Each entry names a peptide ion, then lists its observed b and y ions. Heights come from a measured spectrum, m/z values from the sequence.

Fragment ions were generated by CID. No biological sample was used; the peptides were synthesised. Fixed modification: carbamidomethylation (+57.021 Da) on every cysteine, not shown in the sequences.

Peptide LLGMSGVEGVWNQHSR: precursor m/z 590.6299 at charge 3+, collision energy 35
175.119:1 = y1
200.109:1 = y3²⁺
227.175:5 = b2
262.151:1 = y2
264.138:1 = y4²⁺
284.197:2 = b3
321.159:1 = y5²⁺
399.210:1 = y3
414.199:1 = y6²⁺
415.237:1 = b4
492.244:1 = y8²⁺
502.269:1 = b5
527.268:1 = y4
556.765:2 = y9²⁺
559.291:1 = b6
606.299:1 = y10²⁺
634.810:5 = y11²⁺
641.311:1 = y5
658.359:1 = b7
678.326:12 = y12²⁺
743.846:4 = y13²⁺
754.869:1 = b14²⁺
772.357:100 = y14²⁺
787.402:1 = b8
798.385:1 = b15²⁺
827.391:1 = y6
828.899:7 = y15²⁺
844.423:1 = b9
926.459:1 = y7
943.492:1 = b10
983.481:1 = y8
1112.523:1 = y9
1129.571:1 = b11
1243.614:1 = b12
1371.673:1 = b13

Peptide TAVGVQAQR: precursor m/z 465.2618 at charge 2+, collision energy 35
173.092:18 = b2
175.119:4 = y1
272.160:18 = b3
301.174:2 = y5²⁺
303.178:7 = y2
329.182:9 = b4
374.215:13 = y3
379.219:100 = y7²⁺
414.738:3 = y8²⁺
428.250:20 = b5
502.273:37 = y4
556.309:5 = b6
601.342:11 = y5
627.346:5 = b7
658.363:69 = y6
755.405:5 = b8
757.432:28 = y7
828.469:1 = y8

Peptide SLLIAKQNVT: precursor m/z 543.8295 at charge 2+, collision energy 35
201.123:6 = b2
219.134:2 = y2
295.169:1 = y5²⁺
314.207:13 = b3
333.177:1 = y3
427.292:17 = b4
434.766:10 = b8²⁺
443.771:17 = y8²⁺
461.235:2 = y4
484.300:100 = b9²⁺
498.329:13 = b5
500.314:1 = y9²⁺
589.330:11 = y5
626.424:2 = b6
660.367:27 = y6
754.482:3 = b7
773.452:14 = y7
868.525:7 = b8
886.536:5 = y8
967.594:5 = b9

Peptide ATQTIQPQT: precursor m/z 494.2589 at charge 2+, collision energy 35
173.092:1 = b2
248.124:1 = y2
301.151:1 = b3
345.177:53 = y3
402.198:1 = b4
473.235:100 = y4
515.282:41 = b5
586.320:1 = y5
643.341:48 = b6
687.367:1 = y6
740.394:1 = b7
815.426:1 = y7
868.452:1 = b8